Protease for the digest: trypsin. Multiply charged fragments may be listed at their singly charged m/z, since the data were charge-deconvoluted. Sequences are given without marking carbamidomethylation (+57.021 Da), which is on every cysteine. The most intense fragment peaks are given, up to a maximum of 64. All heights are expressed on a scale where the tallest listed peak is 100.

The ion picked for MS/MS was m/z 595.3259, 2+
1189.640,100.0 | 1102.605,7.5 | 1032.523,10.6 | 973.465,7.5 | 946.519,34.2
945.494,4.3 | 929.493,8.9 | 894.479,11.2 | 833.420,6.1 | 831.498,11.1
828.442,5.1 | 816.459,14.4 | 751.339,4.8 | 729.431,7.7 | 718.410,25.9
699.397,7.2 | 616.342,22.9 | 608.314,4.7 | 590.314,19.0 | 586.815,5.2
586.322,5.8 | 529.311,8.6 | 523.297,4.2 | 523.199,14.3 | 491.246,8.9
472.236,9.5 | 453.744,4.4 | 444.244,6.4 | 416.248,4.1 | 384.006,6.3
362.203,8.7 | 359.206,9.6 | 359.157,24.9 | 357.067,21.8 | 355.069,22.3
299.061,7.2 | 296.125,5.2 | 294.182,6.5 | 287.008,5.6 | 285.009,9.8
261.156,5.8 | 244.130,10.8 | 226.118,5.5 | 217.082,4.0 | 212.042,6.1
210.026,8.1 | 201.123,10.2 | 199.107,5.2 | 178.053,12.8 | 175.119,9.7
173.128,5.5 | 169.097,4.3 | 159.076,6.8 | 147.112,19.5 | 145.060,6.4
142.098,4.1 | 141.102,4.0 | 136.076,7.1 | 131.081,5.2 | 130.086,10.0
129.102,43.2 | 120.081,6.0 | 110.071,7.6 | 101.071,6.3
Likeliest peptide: SGVDIKVETNK (secure)
Mods: none
Precursor mass error: +1.9 ppm
Share of listed intensity explained: 55%
Backbone bonds with an ion: 10 of 10
Observed mass: 1188.637 Da
Peak annotations: 147.112 (y1), 261.156 (y2), 362.203 (y3), 491.246 (y4), 590.314 (y5), 718.410 (y6), 831.498 (y7), 416.248 (y7++), 946.519 (y8), 523.297 (y9++), 1102.605 (y10), 145.060 (b2), 244.130 (b3), 359.157 (b4), 472.236 (b5), 699.397 (b7), 828.442 (b8), 929.493 (b9), 129.102 (y1-H2O), 130.086 (y1-NH3), 226.118 (b3-H2O), 444.244 (a5), 586.322 (p-H2O++), 586.815 (p-NH3++), 1189.640 (p)